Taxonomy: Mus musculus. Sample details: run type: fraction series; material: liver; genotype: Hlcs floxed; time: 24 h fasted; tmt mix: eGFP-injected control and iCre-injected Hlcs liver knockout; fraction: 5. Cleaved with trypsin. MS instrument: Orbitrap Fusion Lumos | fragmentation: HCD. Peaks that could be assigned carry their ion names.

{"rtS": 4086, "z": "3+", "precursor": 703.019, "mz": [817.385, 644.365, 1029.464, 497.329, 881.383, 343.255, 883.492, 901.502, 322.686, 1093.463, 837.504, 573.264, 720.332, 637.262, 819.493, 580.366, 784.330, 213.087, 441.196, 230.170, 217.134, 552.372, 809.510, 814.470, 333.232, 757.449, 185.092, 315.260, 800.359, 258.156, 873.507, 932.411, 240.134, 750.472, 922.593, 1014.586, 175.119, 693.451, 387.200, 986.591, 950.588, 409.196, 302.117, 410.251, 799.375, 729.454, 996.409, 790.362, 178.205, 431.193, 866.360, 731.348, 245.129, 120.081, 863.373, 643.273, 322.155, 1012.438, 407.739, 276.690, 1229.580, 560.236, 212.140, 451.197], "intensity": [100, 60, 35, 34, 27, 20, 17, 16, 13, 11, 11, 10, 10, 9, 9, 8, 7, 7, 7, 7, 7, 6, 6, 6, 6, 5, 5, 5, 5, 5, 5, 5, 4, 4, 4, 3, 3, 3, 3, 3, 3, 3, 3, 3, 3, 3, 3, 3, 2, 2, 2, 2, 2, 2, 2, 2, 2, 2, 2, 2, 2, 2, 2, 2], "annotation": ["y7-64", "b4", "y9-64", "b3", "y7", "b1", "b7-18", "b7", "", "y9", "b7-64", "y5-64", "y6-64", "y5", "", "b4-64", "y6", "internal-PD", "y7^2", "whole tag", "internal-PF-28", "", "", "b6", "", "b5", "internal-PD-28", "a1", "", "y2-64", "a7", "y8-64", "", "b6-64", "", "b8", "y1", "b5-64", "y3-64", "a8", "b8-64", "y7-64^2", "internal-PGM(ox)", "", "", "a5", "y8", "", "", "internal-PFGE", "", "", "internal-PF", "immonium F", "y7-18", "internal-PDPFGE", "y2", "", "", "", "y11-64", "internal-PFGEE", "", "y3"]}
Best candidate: (tmt)-LPGM(ox)IGSLPDPFGEEM(ox)R
Confidence in the match: 99%
Mods: a TMT 6/10/11-plex tag on the N-terminus, oxidation on M4 and oxidation on M16; Molecular formula: C89[13C]4H148N21[15N]O29S2; Calculated mass: 2106.0329 Da; Backbone bonds with an ion: 14 of 16; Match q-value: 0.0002; Species: Mus musculus; Observed mass: 2106.035 Da